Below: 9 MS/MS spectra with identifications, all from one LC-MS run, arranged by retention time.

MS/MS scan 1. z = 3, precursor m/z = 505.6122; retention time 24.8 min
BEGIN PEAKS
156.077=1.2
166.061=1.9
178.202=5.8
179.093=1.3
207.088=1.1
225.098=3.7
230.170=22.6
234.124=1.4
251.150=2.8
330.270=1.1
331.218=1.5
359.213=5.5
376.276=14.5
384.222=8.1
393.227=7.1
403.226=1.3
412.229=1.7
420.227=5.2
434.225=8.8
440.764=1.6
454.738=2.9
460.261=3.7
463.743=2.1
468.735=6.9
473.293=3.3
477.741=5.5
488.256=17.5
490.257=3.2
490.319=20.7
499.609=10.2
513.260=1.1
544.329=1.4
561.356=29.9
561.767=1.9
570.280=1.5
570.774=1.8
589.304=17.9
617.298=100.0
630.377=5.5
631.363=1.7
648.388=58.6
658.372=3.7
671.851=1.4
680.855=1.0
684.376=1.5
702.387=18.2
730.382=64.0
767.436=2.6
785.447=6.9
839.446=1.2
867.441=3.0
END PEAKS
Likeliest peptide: (tmt)-EEEIHSANK(tmt)
Probability correct: 99%
Error: +0.4 ppm
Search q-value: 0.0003
Neutral mass: 1513.815 Da
Annotation: 617.298 -> b3+; 730.382 -> b4+; 648.388 -> y4+; 561.356 -> y3+; 230.170 -> intact tag; 490.319 -> y2+; 702.387 -> a4+; 589.304 -> a3+; 488.256 -> b2+; 376.276 -> y1+; 499.609 -> p-H2O+++; 434.225 -> b5++; 384.222 -> y5-H2O++; 393.227 -> y5++; 468.735 -> b6-H2O++; 785.447 -> y5+; 630.377 -> y4-H2O+; 477.741 -> b6++; 359.213 -> b1+; 225.098 -> int HS; 460.261 -> a2+; 473.293 -> y2-NH3+; 867.441 -> b5+; 251.150 -> int IH; 767.436 -> y5-H2O+; 561.767 -> b8-NH3++; 631.363 -> y4-NH3+; 440.764 -> y6-H2O++; 331.218 -> a1+; 570.280 -> b8++; 544.329 -> y3-NH3+; 839.446 -> a5+; 207.088 -> int HS-H2O; 513.260 -> b7++

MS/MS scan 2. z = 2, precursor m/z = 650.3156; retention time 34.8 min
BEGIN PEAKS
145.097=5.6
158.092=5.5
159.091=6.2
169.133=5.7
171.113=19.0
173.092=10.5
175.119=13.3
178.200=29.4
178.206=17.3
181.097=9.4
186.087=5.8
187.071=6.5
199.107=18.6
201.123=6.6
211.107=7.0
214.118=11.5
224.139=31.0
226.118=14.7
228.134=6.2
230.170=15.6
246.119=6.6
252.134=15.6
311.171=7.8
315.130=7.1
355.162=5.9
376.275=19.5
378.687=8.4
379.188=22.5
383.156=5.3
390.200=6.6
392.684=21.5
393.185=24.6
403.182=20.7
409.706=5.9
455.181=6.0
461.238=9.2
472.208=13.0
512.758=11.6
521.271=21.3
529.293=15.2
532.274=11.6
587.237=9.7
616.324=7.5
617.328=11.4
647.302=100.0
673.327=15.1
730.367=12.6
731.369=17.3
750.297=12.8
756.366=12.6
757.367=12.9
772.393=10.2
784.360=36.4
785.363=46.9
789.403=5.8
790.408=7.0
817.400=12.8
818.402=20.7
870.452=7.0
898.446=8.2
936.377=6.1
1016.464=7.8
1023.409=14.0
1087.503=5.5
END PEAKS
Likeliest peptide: (tmt)-C(cam)AADHLPTAD
Probability correct: 95%
Error: +3.0 ppm
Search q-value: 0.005
Neutral mass: 1298.617 Da
Annotation: 647.302 -> b4+; 784.360 -> b5+; 392.684 -> b5++; 403.182 -> y4+; 230.170 -> intact tag; 756.366 -> a5+; 532.274 -> b3+; 461.238 -> b2+; 390.200 -> b1+; 187.071 -> y2-H2O+

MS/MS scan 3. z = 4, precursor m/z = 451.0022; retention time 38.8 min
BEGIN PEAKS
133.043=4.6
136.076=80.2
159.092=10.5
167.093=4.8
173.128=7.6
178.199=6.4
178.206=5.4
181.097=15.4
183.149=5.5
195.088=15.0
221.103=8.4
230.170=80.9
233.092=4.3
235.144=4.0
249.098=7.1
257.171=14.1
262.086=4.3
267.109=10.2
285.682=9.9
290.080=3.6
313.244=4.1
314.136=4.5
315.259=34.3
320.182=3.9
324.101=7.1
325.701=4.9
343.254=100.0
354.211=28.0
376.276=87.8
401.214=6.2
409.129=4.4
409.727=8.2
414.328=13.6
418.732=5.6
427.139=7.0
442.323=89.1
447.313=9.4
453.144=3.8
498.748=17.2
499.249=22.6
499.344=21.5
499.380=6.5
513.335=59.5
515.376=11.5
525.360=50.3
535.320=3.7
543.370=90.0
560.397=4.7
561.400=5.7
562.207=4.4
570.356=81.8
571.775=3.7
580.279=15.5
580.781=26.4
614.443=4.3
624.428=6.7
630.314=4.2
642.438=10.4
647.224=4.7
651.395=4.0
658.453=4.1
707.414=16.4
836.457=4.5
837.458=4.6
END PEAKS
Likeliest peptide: (tmt)-LVTVYC(cam)EHGHK(tmt)
Probability correct: 99%
Error: +2.1 ppm
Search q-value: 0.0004
Neutral mass: 1799.980 Da
Annotation: 343.254 -> b1+; 543.370 -> b3+; 442.323 -> b2+; 376.276 -> y1+; 570.356 -> y3+; 230.170 -> intact tag; 136.076 -> imm Y; 513.335 -> y2+; 525.360 -> b3-H2O+; 315.259 -> a1+; 354.211 -> y4++; 498.748 -> y6++; 707.414 -> y4+; 580.279 -> y7++; 195.088 -> int HG; 257.171 -> y2++; 414.328 -> a2+; 515.376 -> a3+; 642.438 -> b4+; 267.109 -> int EH; 285.682 -> y3++; 409.727 -> y5-H2O++; 249.098 -> int EH-H2O; 324.101 -> int YC(cam); 427.139 -> int C(cam)EH; 624.428 -> b4-H2O+; 418.732 -> y5++; 167.093 -> int HG-CO; 837.458 -> y5+ 13C; 133.043 -> imm C(cam); 836.457 -> y5+; 409.129 -> int C(cam)EH-H2O; 614.443 -> a4+; 262.086 -> int C(cam)E-CO; 453.144 -> int YC(cam)E; 290.080 -> int C(cam)E

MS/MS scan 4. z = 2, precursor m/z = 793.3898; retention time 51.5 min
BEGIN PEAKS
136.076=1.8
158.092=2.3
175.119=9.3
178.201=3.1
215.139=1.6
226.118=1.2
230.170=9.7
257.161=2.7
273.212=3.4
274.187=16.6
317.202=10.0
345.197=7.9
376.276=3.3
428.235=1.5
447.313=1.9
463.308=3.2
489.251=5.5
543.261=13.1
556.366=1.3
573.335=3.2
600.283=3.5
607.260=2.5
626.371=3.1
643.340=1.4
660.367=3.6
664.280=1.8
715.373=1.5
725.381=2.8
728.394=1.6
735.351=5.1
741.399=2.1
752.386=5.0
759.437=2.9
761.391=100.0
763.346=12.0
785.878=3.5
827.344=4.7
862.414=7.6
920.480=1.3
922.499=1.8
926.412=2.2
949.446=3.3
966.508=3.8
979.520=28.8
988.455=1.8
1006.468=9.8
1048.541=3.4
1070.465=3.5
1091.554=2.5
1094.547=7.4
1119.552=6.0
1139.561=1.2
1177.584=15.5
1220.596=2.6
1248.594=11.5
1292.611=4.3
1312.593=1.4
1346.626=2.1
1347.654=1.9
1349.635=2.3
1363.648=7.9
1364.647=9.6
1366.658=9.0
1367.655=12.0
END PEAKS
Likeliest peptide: (tmt)-DM(ox)DGYVSGLEVR
Probability correct: 99%
Error: -0.4 ppm
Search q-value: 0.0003
Neutral mass: 1584.765 Da
Annotation: 761.391 -> p-CH4SO++; 979.520 -> y9+; 274.187 -> y2+; 1177.584 -> y11-CH4SO+; 543.261 -> b3-CH4SO+; 763.346 -> b5-CH4SO+; 1248.594 -> b10-CH4SO+; 317.202 -> a1+; 1006.468 -> b8-CH4SO+; 230.170 -> intact tag; 175.119 -> y1+; 345.197 -> b1+; 862.414 -> b6-CH4SO+; 1094.547 -> y10+; 1119.552 -> b9-CH4SO+; 827.344 -> b5+; 660.367 -> y6+; 600.283 -> b4-CH4SO+; 1070.465 -> b8+; 949.446 -> b7-CH4SO+; 573.335 -> y5+; 759.437 -> y7+; 257.161 -> y2-NH3+; 607.260 -> b3+; 158.092 -> y1-NH3+; 926.412 -> b6+; 1347.654 -> b11-CH4SO+; 922.499 -> y8+; 136.076 -> imm Y; 664.280 -> b4+; 428.235 -> b2-CH4SO+; 1312.593 -> b10+; 643.340 -> y6-NH3+

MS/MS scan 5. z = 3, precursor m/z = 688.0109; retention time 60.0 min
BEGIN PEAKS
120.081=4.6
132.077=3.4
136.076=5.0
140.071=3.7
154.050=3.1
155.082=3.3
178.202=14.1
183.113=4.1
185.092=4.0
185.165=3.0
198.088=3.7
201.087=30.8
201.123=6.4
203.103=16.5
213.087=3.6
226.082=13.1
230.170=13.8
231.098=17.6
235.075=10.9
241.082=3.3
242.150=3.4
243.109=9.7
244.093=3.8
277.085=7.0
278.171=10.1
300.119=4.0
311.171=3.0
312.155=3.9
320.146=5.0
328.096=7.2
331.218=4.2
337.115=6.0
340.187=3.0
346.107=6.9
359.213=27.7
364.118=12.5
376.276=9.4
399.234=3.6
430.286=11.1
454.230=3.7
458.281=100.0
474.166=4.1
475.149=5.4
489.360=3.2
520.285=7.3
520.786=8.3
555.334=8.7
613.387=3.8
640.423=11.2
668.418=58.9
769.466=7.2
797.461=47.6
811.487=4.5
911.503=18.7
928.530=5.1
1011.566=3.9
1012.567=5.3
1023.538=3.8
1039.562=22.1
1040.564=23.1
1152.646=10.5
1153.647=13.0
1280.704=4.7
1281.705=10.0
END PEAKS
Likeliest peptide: (tmt)-EVPLENQLQSM(ox)EVTEA
Probability correct: 99%
Error: -1.5 ppm
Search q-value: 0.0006
Neutral mass: 2061.011 Da
Annotation: 458.281 -> b2+; 668.418 -> b4+; 797.461 -> b5+; 201.087 -> y2-H2O+; 359.213 -> b1+; 1040.564 -> b7+ 13C; 1039.562 -> b7+; 911.503 -> b6+; 231.098 -> int TE; 203.103 -> int TE-CO; 230.170 -> intact tag; 226.082 -> int EN-H2O; 1153.647 -> b8+ 13C; 364.118 -> int SM(ox)E; 640.423 -> a4+; 430.286 -> a2+; 235.075 -> int SM(ox); 1152.646 -> b8+; 243.109 -> int NQ; 555.334 -> b3+; 769.466 -> a5+; 277.085 -> int M(ox)E; 346.107 -> int SM(ox)E-H2O; 201.123 -> int VT; 320.146 -> y3+; 1280.704 -> b9+; 331.218 -> a1+; 183.113 -> int VT-H2O; 1011.566 -> a7+; 244.093 -> int EN; 454.230 -> int PLEN; 213.087 -> int TE-H2O; 242.150 -> int QL; 340.187 -> int PLE

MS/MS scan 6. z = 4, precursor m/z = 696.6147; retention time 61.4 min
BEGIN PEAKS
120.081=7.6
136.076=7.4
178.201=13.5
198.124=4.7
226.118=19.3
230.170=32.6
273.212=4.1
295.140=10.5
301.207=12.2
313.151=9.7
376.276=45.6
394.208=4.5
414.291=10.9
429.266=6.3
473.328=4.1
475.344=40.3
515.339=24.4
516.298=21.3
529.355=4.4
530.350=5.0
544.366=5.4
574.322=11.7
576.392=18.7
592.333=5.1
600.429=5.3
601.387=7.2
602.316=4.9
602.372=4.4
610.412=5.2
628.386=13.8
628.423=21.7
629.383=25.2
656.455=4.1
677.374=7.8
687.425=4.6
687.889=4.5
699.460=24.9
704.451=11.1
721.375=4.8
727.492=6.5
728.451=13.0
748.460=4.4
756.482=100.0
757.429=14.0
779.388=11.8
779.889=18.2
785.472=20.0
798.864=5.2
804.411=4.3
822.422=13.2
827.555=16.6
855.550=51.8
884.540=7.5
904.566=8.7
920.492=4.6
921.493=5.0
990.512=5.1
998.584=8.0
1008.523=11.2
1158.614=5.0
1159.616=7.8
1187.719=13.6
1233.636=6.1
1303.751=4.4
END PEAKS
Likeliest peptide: (tmt)-LLGDEYTFDFPPHHHMIQK(tmt)
Probability correct: 90%
Error: -0.4 ppm
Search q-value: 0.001
Neutral mass: 2782.430 Da
Annotation: 376.276 -> y1+; 230.170 -> intact tag; 757.429 -> b5+; 628.386 -> b4+; 677.374 -> y9++; 120.081 -> imm F; 136.076 -> imm Y; 921.493 -> b6+ 13C; 920.492 -> b6+; 748.460 -> y4+

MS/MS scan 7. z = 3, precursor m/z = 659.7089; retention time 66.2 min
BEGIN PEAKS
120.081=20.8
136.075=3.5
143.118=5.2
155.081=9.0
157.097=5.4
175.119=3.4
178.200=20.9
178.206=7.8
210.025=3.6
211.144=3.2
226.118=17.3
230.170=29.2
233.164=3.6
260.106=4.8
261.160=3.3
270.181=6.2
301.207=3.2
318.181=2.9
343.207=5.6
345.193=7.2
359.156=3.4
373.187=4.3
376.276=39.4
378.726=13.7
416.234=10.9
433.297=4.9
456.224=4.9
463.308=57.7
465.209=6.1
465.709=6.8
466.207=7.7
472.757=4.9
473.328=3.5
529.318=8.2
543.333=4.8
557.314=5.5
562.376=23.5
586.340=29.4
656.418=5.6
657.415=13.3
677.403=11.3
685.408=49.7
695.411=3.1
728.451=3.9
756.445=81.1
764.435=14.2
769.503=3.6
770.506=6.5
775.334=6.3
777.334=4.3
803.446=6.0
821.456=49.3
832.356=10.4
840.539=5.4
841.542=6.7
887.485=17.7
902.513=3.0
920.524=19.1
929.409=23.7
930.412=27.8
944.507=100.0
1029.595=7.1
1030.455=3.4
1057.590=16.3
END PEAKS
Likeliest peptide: (tmt)-ADIGVAMGIVGSDVSK(tmt)
Probability correct: 99%
Error: +1.5 ppm
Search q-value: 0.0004
Neutral mass: 1976.105 Da
Annotation: 944.507 -> b8+; 756.445 -> b6+; 463.308 -> y2+; 685.408 -> b5+; 821.456 -> y6+; 376.276 -> y1+; 586.340 -> b4+; 230.170 -> intact tag; 562.376 -> y3+; 920.524 -> y7+; 887.485 -> b7+; 1057.590 -> b9+; 764.435 -> y5+; 657.415 -> a5+; 677.403 -> y4+; 416.234 -> b2+; 529.318 -> b3+; 1029.595 -> a9+; 270.181 -> int IGV; 803.446 -> y6-H2O+; 157.097 -> int GV; 260.106 -> int AMG; 373.187 -> int AMGI; 728.451 -> a6+; 359.156 -> int VGSD; 301.207 -> b1+; 902.513 -> y7-H2O+

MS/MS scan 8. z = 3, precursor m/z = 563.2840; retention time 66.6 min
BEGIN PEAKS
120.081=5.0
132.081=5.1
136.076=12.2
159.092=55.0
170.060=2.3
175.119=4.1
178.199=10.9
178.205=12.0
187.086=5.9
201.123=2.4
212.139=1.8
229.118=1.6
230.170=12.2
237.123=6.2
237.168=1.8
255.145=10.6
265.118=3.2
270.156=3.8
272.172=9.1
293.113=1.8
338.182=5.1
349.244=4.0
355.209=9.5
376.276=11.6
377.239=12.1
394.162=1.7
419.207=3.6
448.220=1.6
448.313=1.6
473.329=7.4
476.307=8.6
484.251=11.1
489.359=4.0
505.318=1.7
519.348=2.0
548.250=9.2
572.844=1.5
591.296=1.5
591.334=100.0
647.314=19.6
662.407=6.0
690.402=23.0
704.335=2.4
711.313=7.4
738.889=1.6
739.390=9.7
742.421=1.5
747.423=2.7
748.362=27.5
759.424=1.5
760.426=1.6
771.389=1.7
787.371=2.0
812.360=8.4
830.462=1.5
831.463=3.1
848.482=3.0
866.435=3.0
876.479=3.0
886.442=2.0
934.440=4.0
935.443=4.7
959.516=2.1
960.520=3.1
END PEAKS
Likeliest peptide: (tmt)-FVDVWTYEM(ox)PR
Probability correct: 99%
Error: +1.4 ppm
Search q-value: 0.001
Neutral mass: 1686.830 Da
Annotation: 591.334 -> b3+; 159.092 -> imm W; 748.362 -> y6-CH4SO+; 690.402 -> b4+; 647.314 -> y5-CH4SO+; 136.076 -> imm Y; 230.170 -> intact tag; 377.239 -> b1+; 484.251 -> y4-CH4SO+; 255.145 -> y2-NH3+; 355.209 -> y3-CH4SO+; 548.250 -> y4+; 272.172 -> y2+; 476.307 -> b2+; 812.360 -> y6+; 711.313 -> y5+; 237.123 -> int TY-CO; 662.407 -> a4+; 120.081 -> imm F; 935.443 -> y7-CH4SO+ 13C; 175.119 -> y1+; 349.244 -> a1+; 934.440 -> y7-CH4SO+; 419.207 -> y3+; 265.118 -> int TY; 876.479 -> b5+; 848.482 -> a5+; 959.516 -> b6-H2O+; 293.113 -> int YE; 394.162 -> int TYE; 448.313 -> a2+

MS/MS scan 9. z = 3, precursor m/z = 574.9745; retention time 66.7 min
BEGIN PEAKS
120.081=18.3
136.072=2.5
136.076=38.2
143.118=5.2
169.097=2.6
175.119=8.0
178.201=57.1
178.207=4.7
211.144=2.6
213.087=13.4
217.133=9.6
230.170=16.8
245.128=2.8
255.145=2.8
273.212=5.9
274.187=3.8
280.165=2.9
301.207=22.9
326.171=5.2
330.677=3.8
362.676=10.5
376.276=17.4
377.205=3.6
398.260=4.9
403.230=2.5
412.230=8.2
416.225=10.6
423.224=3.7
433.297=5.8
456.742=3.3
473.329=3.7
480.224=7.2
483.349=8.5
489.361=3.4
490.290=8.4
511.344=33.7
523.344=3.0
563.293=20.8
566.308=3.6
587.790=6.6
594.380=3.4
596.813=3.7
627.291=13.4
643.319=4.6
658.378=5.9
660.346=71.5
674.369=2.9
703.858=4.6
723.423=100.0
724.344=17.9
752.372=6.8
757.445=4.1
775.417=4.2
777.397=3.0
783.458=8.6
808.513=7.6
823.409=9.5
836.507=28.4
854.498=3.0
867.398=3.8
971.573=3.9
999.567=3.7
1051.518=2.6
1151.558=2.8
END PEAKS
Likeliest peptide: (tmt)-M(ox)IPAVVDGEFFPR
Probability correct: 90%
Error: +0.2 ppm
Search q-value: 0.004
Neutral mass: 1721.902 Da
Annotation: 120.081 -> imm F; 230.170 -> intact tag; 490.290 -> b2+; 175.119 -> y1+; 752.372 -> y6+; 658.378 -> b4+; 757.445 -> b5+; 867.398 -> y7+; 566.308 -> y4+; 377.205 -> b1+; 594.380 -> b4-CH4SO+; 523.344 -> b3-CH4SO+; 255.145 -> y2-NH3+

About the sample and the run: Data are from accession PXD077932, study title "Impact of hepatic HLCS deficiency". Sample source (organism): Mus musculus. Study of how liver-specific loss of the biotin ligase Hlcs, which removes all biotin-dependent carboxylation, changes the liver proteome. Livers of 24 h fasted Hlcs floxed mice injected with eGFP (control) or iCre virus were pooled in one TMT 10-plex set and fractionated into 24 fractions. The sample: run type: fraction series; material: liver; genotype: Hlcs floxed; time: 24 h fasted; tmt mix: eGFP-injected control and iCre-injected Hlcs liver knockout; fraction: 9. The digestion used trypsin. Recorded with HCD fragmentation (instrument: Orbitrap Fusion Lumos).